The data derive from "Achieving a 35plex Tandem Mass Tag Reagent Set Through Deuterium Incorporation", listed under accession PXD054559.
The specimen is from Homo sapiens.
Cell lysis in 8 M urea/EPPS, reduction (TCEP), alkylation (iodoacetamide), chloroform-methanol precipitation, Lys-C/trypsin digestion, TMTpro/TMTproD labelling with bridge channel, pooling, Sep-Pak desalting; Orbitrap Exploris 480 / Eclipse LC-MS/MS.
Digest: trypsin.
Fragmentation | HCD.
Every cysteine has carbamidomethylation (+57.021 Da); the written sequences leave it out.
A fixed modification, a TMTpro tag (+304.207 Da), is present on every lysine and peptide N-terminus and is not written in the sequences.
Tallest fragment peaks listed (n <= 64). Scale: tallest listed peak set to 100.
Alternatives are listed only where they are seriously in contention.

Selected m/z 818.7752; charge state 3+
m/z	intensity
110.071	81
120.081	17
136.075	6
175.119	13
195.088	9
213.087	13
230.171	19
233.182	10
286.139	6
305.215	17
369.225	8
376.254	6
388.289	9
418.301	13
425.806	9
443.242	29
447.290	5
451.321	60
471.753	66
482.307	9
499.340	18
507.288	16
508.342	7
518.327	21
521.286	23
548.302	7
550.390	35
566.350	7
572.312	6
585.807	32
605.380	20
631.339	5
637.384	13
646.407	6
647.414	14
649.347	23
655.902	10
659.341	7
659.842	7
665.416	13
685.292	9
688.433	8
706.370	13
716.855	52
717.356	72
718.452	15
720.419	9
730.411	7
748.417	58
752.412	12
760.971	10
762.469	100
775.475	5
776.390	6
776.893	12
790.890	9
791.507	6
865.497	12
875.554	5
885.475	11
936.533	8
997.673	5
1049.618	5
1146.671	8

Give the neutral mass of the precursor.
From (m/z − 1.00728) × 3 we get 2453.304 Da.

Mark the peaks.
y1 = 451.321; y2 = 550.390; y3 = 665.416; y4 = 762.469; y5 = 875.554; b2 = 548.302; b3 = 649.347; b4 = 748.417; b5 = 885.475; b5^2+ = 443.242; b6^2+ = 471.753; b7^2+ = 521.286; b8^2+ = 585.807; b9^2+ = 659.341; b10^2+ = 716.855; b3-H2O = 631.339; b4-H2O = 730.411; a4 = 720.419; internal HG = 195.088; internal PD = 213.087; internal GVE = 286.139; immonium H = 110.071; immonium F = 120.081; tag ion = 305.215; b9^2+ iso1 = 659.842; b10^2+ iso1 = 717.356

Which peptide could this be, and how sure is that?
NETVHGVEFDFIPDVK
P(correct): 99%

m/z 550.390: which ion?
The peak at m/z 550.390 belongs to y2, i.e. the last 2 residues (VK), charge 1+.

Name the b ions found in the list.
b2, b3, b4, b5, b6, b7, b8, b9 and b10.

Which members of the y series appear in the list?
y1, y2, y3, y4 and y5.

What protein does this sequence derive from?
Phosphoserine aminotransferase (PSAT1, Q9Y617), residues 154 to 169.